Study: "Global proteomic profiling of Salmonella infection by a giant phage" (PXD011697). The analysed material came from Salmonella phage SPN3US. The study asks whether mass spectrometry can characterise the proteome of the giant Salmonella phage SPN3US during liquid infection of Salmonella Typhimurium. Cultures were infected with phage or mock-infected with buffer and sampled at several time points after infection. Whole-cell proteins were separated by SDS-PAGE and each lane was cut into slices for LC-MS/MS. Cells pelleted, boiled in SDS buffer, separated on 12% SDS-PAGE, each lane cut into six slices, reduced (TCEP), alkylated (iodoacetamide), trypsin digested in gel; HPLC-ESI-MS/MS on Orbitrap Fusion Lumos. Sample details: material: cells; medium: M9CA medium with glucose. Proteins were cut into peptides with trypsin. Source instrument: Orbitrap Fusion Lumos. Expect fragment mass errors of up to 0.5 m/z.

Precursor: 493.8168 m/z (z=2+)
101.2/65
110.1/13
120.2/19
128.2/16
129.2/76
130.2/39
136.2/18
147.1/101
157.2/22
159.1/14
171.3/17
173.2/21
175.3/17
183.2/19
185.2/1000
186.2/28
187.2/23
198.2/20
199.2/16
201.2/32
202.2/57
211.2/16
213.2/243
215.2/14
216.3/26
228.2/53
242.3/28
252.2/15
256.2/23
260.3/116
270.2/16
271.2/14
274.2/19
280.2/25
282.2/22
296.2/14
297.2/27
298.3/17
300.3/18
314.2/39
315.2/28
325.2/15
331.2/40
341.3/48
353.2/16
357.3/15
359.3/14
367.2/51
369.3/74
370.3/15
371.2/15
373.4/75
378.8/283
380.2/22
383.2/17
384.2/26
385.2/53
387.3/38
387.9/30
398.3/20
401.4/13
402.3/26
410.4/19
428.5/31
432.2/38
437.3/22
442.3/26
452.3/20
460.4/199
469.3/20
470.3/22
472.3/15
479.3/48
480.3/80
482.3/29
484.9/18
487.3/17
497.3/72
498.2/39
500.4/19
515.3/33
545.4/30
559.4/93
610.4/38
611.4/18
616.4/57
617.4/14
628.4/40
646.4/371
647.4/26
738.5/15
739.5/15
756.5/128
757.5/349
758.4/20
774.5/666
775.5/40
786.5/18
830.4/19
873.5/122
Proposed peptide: LVQSVSLLK (secure)
Modifications: none
Chemical formula: C45H83N11O13
Monoisotopic mass: 985.6172 Da
Cleavages seen: 8 of 8
Residues whose order the peaks leave open: none
Peaks accounted for:
129.2 → y1-H2O+
147.1 → y1+
185.2 → a2+
213.2 → b2+
242.3 → y2-H2O+
260.3 → y2+
280.2 → y5++
341.3 → b3+
373.4 → y3+
378.8 → y7-H2O++
437.3 → y8++
442.3 → y4-H2O+
460.4 → y4+
559.4 → y5+
628.4 → y6-H2O+
646.4 → y6+
647.4 → y6+ isotope
756.5 → y7-H2O+
757.5 → y7-NH3+
758.4 → y7-NH3+ isotope
774.5 → y7+
775.5 → y7+ isotope
873.5 → y8+